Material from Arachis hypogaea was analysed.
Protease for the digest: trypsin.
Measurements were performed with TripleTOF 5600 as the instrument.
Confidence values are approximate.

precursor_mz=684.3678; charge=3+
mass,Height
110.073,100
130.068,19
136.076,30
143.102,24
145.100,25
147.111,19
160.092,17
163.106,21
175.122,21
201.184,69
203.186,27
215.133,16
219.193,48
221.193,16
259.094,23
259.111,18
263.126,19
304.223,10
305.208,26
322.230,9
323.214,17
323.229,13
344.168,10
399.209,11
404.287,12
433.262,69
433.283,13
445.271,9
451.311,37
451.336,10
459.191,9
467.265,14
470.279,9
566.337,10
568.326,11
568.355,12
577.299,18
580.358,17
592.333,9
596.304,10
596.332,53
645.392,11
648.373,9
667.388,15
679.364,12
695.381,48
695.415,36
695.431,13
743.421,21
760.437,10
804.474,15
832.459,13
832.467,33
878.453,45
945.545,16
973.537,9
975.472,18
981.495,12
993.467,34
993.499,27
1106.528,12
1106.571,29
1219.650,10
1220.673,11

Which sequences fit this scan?
[iTRAQ8plex]-QYVHLLN[Deamidated]STLTATER [very strong]

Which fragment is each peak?
110.073 -> immonium H, 596.332 -> b2, 878.453 -> y8, 695.415 -> b3, 136.076 -> immonium Y, 1106.571 -> y10, 993.499 -> y9, 175.122 -> y1, 975.472 -> y9-H2O, 577.299 -> y5, 945.545 -> b5, 832.459 -> b4, 1219.650 -> y11

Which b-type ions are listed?
b2, b3, b4 and b5.

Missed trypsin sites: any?
None present.

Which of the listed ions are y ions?
y1, y5, y8, y9, y10 and y11.